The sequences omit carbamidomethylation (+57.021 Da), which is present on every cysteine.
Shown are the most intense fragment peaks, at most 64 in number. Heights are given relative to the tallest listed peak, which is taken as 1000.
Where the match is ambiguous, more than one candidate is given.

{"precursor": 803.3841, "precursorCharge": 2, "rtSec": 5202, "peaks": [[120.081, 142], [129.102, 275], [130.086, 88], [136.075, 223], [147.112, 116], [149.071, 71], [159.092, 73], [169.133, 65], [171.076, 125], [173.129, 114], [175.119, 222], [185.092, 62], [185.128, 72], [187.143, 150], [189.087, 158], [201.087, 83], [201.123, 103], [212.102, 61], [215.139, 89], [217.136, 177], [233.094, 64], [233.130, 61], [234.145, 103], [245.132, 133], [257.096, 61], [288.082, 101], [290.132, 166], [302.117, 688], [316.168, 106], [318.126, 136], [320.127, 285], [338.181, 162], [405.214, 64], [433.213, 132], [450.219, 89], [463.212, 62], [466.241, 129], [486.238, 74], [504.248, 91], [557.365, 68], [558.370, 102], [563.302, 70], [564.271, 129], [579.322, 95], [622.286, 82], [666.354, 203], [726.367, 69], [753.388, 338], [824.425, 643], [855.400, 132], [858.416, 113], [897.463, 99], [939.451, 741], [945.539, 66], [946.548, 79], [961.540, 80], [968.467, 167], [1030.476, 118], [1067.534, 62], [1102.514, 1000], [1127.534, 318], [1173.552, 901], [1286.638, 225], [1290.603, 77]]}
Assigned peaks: 175.119 [y1 +R], 338.181 [y2 +Y], 466.241 [y3 +Q], 579.322 [y4 +I], 666.354 [y5 +S], 753.388 [y6 +S], 824.425 [y7 +A], 939.451 [y8 +D], 1102.514 [y9 +Y], 1173.552 [y10 +A], 1286.638 [y11 +L], 189.087 [b2 +ST], 320.127 [b3 +M], 433.213 [b4 +L], 504.248 [b5 +A], 171.076 [b2-18], 302.117 [b3-18], 486.238 [b5-18], 405.214 [a4], 173.129 [internal-SI-28], 185.128 [internal-LA], 201.123 [internal-SI], 217.136 [internal-ML-28], 233.094 [internal-TM], 245.132 [internal-ML], 316.168 [internal-MLA], 136.075 [imm(Y)]
Ranking:
* STMLAYDASSIQYR (prob. 99%)
PTMs: none; Elemental formula: C69H108N18O24S; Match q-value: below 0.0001; Species: Mus musculus; Stretches of unproven order: S1-T2

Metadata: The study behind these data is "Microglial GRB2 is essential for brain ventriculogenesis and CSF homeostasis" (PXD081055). This sample is of Mus musculus origin. Sample details: material: whole brain; genotype: microglia-specific Grb2 knockout (Cx3cr1-Cre Grb2 fl/fl); health: hydrocephalus. Proteins were subjected to digestion with trypsin. Setup: Q Exactive Plus, HCD.